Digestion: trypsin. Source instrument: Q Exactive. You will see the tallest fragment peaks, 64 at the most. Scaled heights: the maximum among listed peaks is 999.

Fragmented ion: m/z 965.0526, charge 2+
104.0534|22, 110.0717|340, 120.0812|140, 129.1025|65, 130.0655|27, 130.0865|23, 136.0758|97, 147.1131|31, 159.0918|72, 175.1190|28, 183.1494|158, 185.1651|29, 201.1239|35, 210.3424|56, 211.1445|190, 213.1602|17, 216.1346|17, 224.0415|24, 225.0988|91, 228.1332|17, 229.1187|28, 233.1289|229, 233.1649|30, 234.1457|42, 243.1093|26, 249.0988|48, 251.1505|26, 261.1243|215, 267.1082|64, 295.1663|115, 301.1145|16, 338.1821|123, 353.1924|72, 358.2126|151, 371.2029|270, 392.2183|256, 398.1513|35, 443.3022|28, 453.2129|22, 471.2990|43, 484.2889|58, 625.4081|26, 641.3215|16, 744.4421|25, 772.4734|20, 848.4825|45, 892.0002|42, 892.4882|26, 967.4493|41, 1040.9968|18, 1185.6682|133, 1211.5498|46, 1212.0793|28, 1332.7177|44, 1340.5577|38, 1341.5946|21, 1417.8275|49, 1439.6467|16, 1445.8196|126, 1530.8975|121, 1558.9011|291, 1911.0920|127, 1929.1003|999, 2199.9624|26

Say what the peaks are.
parent at 1929.1003; Imm-H at 110.0717; b13 at 1558.9011; y3 at 371.2029; Imm-F at 120.0812; b10 at 1185.6682; b12 at 1445.8196; internal IHS at 338.1821; y3-H2O at 353.1924; y1-H2O at 129.1025; y4 at 484.2889; a12 at 1417.8275; b14²⁺ at 848.4825; y2 at 234.1457; b15²⁺ at 892.0002; y1 at 147.1131; b5 at 625.4081; y6 at 744.4421; y1-NH3 at 130.0865; b6 at 772.4734; y2-H2O at 216.1346; internal AND at 301.1145

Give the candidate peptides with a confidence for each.
RLELLFLANDFLIHSK - 99%

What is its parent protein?
Uncharacterized protein YgxA (ygxA, Q04385), residues 203 to 218.

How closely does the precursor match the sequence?
The error is +1.2 ppm, given a calculated m/z of 965.0515.

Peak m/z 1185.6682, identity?
Assignment for m/z 1185.6682: b10, i.e. the first 10 residues (RLELLFLAND), charge 1+.

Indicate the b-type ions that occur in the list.
b5, b6, b10, b12, b13, b14 and b15.